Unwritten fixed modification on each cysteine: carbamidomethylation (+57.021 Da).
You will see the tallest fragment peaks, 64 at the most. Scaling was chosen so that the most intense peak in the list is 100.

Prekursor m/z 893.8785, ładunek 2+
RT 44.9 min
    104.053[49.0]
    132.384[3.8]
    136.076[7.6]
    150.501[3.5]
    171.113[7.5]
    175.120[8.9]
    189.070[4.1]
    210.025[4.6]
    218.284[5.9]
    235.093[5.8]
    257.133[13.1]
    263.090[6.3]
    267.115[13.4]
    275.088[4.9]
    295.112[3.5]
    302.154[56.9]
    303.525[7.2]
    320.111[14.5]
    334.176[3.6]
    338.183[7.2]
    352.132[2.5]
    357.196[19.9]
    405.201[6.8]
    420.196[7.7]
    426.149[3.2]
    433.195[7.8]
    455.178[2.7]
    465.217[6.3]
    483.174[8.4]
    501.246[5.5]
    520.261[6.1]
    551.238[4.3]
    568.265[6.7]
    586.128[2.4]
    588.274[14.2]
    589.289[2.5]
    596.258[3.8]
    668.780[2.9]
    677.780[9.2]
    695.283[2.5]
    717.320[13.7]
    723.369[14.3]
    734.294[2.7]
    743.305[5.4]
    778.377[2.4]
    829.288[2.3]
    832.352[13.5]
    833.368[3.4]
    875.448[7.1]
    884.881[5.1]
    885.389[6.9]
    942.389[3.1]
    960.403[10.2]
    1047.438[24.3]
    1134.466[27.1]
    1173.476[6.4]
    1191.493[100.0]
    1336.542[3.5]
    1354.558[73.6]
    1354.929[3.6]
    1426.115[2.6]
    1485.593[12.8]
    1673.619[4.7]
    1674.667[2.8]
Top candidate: IGMMYGSSQDESYYR (99%)
Mods: none; Chemical formula: C76H111N19O27S2; Theoretical neutral mass: 1785.7338 Da; Precursor mass error: +4.8 ppm; Intensity explained: 80%; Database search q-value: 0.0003; Protein: Extracellular solute-binding protein (KB449_16175, A0ABT6TIH9); Order not shown by the fragments: I1-G2
Assigned peaks:
104.053 Imm-M
136.076 Imm-Y
171.113 b2
175.120 y1
189.070 internal GM
235.093 internal MM-CO
263.090 internal MM
267.115 internal MY-CO
295.112 internal MY
302.154 b3
320.111 internal GMM
338.183 y2
352.132 internal MYG
405.201 a4
426.149 internal MMY
433.195 b4
483.174 internal GMMY
501.246 y3
568.265 a5
588.274 y4
596.258 b5
668.780 y11-H2O(2+)
677.780 y11(2+)
717.320 y5
734.294 y12-H2O(2+)
743.305 y12(2+)
832.352 y6
884.881 precursor-H2O(2+)
885.389 precursor-H2O(2+) isotope
942.389 y7-H2O
960.403 y7
1047.438 y8
1134.466 y9
1173.476 y10-H2O
1191.493 y10
1336.542 y11-H2O
1354.558 y11
1485.593 y12

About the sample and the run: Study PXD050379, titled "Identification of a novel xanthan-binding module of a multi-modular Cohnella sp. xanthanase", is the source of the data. This one is from Cohnella sp. The sample: strain: 56 VKM B-36720; genome: JAZDQE000000000; material: culture supernatant (secretome); extract: in-gel tryptic digest. Digested with trypsin. The peptide ions were fragmented by HCD; the mass spectrometer was Q Exactive HF.